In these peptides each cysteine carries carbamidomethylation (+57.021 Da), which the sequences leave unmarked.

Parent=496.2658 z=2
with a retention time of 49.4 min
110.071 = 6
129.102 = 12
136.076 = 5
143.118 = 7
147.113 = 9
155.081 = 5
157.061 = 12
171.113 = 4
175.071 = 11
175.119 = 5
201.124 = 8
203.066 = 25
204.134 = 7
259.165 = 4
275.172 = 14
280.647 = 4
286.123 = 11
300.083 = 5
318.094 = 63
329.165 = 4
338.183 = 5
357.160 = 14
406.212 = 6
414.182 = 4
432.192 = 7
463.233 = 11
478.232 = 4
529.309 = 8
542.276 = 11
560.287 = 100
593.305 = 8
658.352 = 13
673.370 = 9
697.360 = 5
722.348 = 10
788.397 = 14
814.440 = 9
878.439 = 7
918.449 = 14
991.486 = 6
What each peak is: y1 +R at 175.119, y5 at 593.305, y6 +E at 722.348, y8 +GV at 878.439, b2 +LG at 171.113, y5-64 at 529.309, y6-64 at 658.352, y8-64 at 814.440, a2 at 143.118
Peptide call: LGVEAVTM(+15.99)R [high]
Theoretical neutral mass: 990.5168 Da | Mass error: +0.2 ppm | Bond coverage: 5 of 8 | From protein: Uncharacterized protein (g.24733, A0A1B6GIP3)
Apparently also in the isolation window: SDDLPGMAGK (2+), giving y1 at 147.113, b2 at 203.066, y2 at 204.134, y3 at 275.172, b3 at 318.094, y4 at 406.212, y5 at 463.233, y6 at 560.287, y7 at 673.370, y8 at 788.397

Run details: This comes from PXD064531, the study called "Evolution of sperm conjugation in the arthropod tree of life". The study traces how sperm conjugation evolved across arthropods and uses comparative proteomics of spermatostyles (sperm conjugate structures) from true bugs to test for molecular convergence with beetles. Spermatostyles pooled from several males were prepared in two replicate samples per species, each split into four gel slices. Peptides were produced with trypsin as the protease. The data come from Orbitrap Fusion Lumos.